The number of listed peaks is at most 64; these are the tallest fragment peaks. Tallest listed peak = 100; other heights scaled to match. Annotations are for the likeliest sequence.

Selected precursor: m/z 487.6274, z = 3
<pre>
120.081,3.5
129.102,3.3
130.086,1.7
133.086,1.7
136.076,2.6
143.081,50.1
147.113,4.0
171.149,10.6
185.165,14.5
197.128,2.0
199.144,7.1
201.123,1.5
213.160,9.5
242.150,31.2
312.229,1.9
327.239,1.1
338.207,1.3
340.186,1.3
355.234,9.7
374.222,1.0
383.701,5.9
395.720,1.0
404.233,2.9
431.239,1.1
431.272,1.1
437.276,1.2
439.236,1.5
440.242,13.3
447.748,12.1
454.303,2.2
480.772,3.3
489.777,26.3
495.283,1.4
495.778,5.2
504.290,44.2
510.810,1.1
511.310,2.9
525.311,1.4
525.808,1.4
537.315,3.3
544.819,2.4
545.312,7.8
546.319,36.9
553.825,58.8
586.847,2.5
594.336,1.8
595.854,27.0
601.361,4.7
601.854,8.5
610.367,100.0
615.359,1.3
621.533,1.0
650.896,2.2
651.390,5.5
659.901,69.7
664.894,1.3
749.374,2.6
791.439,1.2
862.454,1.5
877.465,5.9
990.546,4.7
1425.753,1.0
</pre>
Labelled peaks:
ion	m/z
y(1)	147.113
y(4)	431.272
y(5)	594.336
y(7) 2+	404.233
y(8) 2+	447.748
y(9) 2+	504.290
y(10) 2+	553.825
y(11) 2+	610.367
y(12) 2+	659.901
b(1)	143.081
b(2)	242.150
b(3)	355.234
b(4)	454.303
y(1)-H2O	129.102
y(1)-NH3	130.086
y(7)-NH3 2+	395.720
y(8)-NH3	877.465
y(8)-NH3 2+	439.236
y(9)-NH3	990.546
y(9)-H2O 2+	495.283
y(9)-NH3 2+	495.778
y(10)-H2O 2+	544.819
y(10)-NH3 2+	545.312
y(11)-H2O 2+	601.361
y(11)-NH3 2+	601.854
y(12)-H2O 2+	650.896
y(12)-NH3 2+	651.390
a(3)	327.239
VL-CO internal	185.165
LS internal	201.123
VL internal	213.160
VLV internal	312.229
immonium Y	136.076
Rank 1: [+43.0058]-VVLVLSGRYAGRK
Confidence in the match: 80%
Measured neutral mass: 1459.860 Da

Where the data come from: Sample origin: Trichoplusia ni. Sample details: strain: High Five cells; material: purified recombinant human UBR4/KCMF1/CALM1 complex with copurified insect proteins; extract: HisTrap affinity and size-exclusion purification. enzyme=trypsin. Tandem mass spectra were obtained on Orbitrap Exploris 480 by means of HCD fragmentation.